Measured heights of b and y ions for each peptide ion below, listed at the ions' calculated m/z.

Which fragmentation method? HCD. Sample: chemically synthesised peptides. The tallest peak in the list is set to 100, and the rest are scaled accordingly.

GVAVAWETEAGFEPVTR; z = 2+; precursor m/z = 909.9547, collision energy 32
157.10 25 b2
175.12 12 y1
228.13 100 b3
276.17 9 y2
327.20 24 b4
375.24 1 y3
398.24 17 b5
472.29 83 y4
584.32 10 b6
601.33 21 y5
711.34 1 y12++
713.36 4 b7
748.40 15 y6
796.39 2 y14++
805.42 63 y7
814.41 2 b8
876.46 64 y8
943.45 1 b9
1005.50 32 y9
1014.49 1 b10
1071.51 1 b11
1106.55 79 y10
1218.58 8 b12
1235.59 73 y11
1421.67 76 y12
1492.71 56 y13
1591.78 4 y14
1662.81 1 y15

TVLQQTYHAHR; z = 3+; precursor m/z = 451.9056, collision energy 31
175.12 41 y1
201.12 47 b2
260.64 6 y4++
312.18 14 y2
383.21 24 y3
392.70 9 y6++
456.73 16 y7++
520.27 29 y4
520.75 31 y8++
521.77 9 b9++
577.30 100 y9++
683.34 20 y5
784.38 39 y6
912.44 46 y7

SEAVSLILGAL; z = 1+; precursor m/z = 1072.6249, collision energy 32
132.10 4 y1
217.08 31 b2
288.12 100 b3
373.24 8 y4
387.19 45 b4
474.22 26 b5
587.30 51 b6
700.39 26 b7
941.53 10 b10

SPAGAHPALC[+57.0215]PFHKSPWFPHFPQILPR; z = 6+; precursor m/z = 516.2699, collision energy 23
136.59 2 y2++
175.12 6 y1
185.09 13 b2
193.13 4 y3++
249.67 2 y4++
256.13 3 b3
261.13 4 b6++
272.17 100 y2
345.17 2 b8++
362.23 22 y6++
384.19 1 b5
385.26 44 y3
401.71 1 b9++
417.90 1 y10+++
435.76 5 y7++
481.73 5 b10++
491.25 23 b14+++
498.34 32 y4
504.29 4 y8++
512.28 5 y12+++
520.26 27 b15+++
521.25 6 b6
552.82 30 y9++
614.64 2 b17+++
626.35 8 y10++
629.68 5 y15+++
663.66 2 b18+++
711.05 5 y17+++
723.45 6 y6
741.70 2 b20+++
790.72 4 b21+++
865.75 20 b23+++
870.52 2 y7

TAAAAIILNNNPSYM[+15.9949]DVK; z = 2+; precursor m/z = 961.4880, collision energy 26
147.11 11 y1
173.09 5 b2
244.13 16 b3
246.18 10 y2
315.17 23 b4
361.21 17 y3
386.20 78 b5
499.29 100 b6
508.24 24 y4
612.37 64 b7
671.31 12 y5
712.35 4 y12++
725.46 25 b8
758.34 7 y6
768.89 2 y13++
804.41 4 y14++
839.50 9 b9
855.39 82 y7
969.43 35 y8
1067.58 19 b11
1083.48 37 y9
1197.52 80 y10
1310.60 80 y11
1423.69 61 y12
1536.77 15 y13
1607.81 5 y14

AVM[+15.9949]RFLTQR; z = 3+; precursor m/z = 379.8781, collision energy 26
171.11 7 b2
175.12 4 y1
202.62 1 y3++
237.63 1 b4++
303.18 4 y2
311.16 1 b5++
318.15 1 b3
332.69 1 y5++
367.70 1 b6++
404.23 20 y3
410.74 7 y6++
474.25 2 b4
484.26 100 y7++
517.31 5 y4
533.79 27 y8++
621.32 3 b5
664.38 2 y5
734.40 1 b6

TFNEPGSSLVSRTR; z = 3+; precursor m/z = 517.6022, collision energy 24
175.12 1 y1
249.12 13 b2
363.17 2 b3
481.77 2 y9++
492.21 4 b4
530.30 51 y10++
594.82 14 y11++
651.84 100 y12++
725.38 4 y13++

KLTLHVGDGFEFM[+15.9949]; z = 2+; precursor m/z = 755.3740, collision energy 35
166.05 100 y1
242.19 4 b2
313.12 59 y2
343.23 2 b3
432.75 2 b8++
442.16 1 y3
456.32 3 b4
461.26 4 b9++
534.80 5 b10++
593.38 15 b5
599.32 7 b11++
672.85 1 b12++
692.45 14 b6
749.47 2 b7
818.30 1 y7
864.49 7 b8
917.37 1 y8
921.52 5 b9
1054.43 2 y9
1068.58 12 b10
1197.63 15 b11
1344.69 3 b12

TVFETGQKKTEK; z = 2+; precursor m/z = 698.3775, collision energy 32
147.11 17 y1
201.12 100 b2
276.16 10 y2
348.19 23 b3
377.20 23 y3
460.26 21 y8++
477.23 7 b4
505.30 31 y4
524.79 10 y9++
598.32 89 y10++
633.39 17 y5
818.47 53 y7
919.52 84 y8
1048.56 42 y9
1195.63 73 y10